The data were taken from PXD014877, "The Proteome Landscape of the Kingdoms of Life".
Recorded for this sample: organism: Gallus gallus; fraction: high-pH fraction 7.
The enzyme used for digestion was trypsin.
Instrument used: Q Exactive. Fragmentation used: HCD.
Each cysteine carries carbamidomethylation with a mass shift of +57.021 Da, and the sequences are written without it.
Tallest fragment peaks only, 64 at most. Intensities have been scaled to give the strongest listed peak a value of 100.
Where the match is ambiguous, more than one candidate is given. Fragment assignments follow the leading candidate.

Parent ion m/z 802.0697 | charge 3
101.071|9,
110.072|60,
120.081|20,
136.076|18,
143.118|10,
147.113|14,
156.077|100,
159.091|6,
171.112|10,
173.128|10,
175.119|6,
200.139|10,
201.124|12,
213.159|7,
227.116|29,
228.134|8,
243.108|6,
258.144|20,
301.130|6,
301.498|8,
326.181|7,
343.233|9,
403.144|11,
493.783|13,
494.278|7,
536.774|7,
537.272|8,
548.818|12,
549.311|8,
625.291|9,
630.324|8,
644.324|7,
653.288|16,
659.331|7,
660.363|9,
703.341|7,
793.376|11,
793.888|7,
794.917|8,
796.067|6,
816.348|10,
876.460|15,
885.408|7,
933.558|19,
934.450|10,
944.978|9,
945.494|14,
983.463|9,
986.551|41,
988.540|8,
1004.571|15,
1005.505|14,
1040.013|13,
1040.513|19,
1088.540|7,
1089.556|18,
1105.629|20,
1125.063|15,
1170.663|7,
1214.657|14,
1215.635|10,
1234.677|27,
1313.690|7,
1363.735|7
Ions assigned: 110.07 -> H immonium, 120.08 -> F immonium, 136.08 -> Y immonium, 143.12 -> internal VA-CO, 156.08 -> y1, 171.11 -> internal VA, 213.16 -> internal VI, 227.12 -> y2, 301.13 -> internal HY, 326.18 -> y3, 403.14 -> b4, 548.82 -> y10++, 625.29 -> a6, 653.29 -> b6, 794.92 -> y14++, 796.07 -> prec-H2O+++, 816.35 -> b7, 876.46 -> y15++, 885.41 -> b15++, 944.98 -> y16++, 983.46 -> b17++, 1040.01 -> b18++, 1040.51 -> b18++ isotope, 1089.56 -> b19++, 1125.06 -> b20++
What it could be:
1) ASDELHYTYLDTFGRPVIVAH, 0.99
Modified residues: none | Theoretical neutral mass: 2403.1859 Da | Explained intensity: 50% | Cleavages seen: 10 of 20 | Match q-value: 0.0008 | Precursor neutral mass: 2403.187 Da